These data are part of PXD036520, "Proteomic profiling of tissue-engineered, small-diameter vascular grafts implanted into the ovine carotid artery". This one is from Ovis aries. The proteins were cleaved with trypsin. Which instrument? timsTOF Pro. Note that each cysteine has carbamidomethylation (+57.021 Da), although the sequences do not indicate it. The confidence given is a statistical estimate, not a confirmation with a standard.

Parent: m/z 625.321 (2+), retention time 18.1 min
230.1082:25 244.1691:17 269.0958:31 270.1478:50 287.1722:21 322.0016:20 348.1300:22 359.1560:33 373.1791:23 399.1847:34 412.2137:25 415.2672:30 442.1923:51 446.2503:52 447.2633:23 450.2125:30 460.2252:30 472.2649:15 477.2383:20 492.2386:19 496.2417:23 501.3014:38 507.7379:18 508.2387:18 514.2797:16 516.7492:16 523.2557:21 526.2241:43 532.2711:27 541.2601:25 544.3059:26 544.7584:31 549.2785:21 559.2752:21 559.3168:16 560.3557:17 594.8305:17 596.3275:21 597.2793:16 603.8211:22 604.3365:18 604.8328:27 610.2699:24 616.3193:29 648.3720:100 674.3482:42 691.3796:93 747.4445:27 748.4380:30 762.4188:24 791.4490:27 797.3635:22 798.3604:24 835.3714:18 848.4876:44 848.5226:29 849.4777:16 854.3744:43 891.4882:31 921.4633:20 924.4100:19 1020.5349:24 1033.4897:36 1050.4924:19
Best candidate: TGAETVFEK[Carbamyl]PK
Probability correct: 50%
Also possible: TGAETVFEKPK[Carbamyl] (prob. 35%)
Measured neutral mass: 1248.627 Da
Peak identities (first sequence):
| m/z | ion |
|---|---|
| 244.1691 | y2 |
| 359.1560 | b4 |
| 415.2672 | y3 |
| 442.1923 | b5-H2O |
| 446.2503 | y7++ |
| 541.2601 | b6-H2O |
| 544.3059 | y4 |
| 559.2752 | b6 |
| 616.3193 | precursor-H2O++ |
| 674.3482 | y5-NH3 |
| 691.3796 | y5 |
| 835.3714 | b8 |
| 891.4882 | y7 |
| 1020.5349 | y8 |